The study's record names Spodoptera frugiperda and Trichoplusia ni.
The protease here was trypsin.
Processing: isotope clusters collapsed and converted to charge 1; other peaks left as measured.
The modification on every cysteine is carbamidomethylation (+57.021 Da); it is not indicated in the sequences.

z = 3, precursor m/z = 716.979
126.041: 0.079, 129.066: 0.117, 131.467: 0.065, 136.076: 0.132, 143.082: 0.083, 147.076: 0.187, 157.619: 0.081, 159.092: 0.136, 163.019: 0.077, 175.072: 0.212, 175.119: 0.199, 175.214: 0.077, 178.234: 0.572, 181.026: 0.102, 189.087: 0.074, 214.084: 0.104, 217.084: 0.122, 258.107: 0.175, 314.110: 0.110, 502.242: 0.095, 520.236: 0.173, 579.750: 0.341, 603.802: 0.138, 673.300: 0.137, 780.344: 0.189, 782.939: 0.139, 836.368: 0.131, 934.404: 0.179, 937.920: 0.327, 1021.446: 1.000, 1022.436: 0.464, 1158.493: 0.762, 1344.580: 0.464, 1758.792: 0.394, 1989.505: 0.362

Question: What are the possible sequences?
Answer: SSTDSLDVWHSNNWESER (0.99)

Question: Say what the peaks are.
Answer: 1158.493 -> y9 | 1022.436 -> y17-H2O++ | 1344.580 -> y10 | 1758.792 -> y14 | 579.750 -> y9++ | 175.072 -> b2 | 175.119 -> y1 | 147.076 -> a2 | 934.404 -> y7 | 258.107 -> b3-H2O | 520.236 -> y4 | 159.092 -> W immonium | 217.084 -> int. TD | 189.087 -> int. ST

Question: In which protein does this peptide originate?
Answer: WD repeat-containing protein 47-like isoform X1 (LOC113506128, A0A7E5WX81, Trichoplusia ni), residues 186 to 203.

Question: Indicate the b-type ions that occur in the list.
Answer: b2.

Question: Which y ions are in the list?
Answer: y1, y4, y7, y9, y10 and y14.